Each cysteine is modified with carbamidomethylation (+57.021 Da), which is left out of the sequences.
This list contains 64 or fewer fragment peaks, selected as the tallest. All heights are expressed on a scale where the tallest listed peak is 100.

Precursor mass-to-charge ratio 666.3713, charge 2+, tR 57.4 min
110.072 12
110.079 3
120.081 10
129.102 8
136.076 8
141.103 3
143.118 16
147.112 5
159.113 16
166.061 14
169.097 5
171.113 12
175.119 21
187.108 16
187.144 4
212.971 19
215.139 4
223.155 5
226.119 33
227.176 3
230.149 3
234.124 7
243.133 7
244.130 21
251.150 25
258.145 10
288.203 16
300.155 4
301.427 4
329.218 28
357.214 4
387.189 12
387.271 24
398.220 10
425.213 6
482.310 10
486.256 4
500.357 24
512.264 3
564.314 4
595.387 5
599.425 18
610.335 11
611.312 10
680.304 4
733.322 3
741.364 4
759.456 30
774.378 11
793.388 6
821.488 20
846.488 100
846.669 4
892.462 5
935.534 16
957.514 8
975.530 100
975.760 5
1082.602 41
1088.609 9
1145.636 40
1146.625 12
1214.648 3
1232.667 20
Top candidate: VSGLESCVIVIR - confident
Formula: C57H102N16O18S
Calculated monoisotopic mass: 1330.7279 Da
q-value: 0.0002
Protein: Interleukin enhancer-binding factor 3a (ilf3a, F1QZW7)
Protein positions: 296-307
Species: Danio rerio
Residues the ladder does not order: none
Peak assignments:
846.49  y7
975.53  y8
1145.64  y10
226.12  b3-H2O
759.46  y6
329.22  a4
387.27  y3
500.36  y4
244.13  b3
175.12  y1
1232.67  y11
599.43  y5
187.11  b2
159.11  a2
143.12  internal GL-CO
288.20  y2
171.11  internal GL
387.19  internal SGLE
258.15  internal SGL
1088.61  y9
957.51  y8-H2O
243.13  internal LE
169.10  b2-H2O
486.26  b5
300.16  internal GLE
357.21  b4
564.31  y10-H2O 2+
215.14  internal LE-CO
1214.65  y11-H2O
733.32  b7

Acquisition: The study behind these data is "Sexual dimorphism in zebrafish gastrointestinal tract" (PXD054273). Species: Danio rerio. Sample details: material: gastrointestinal tract. Proteins were cut into peptides with trypsin. The mass spectrometer used was Q Exactive HF, with HCD as the fragmentation method.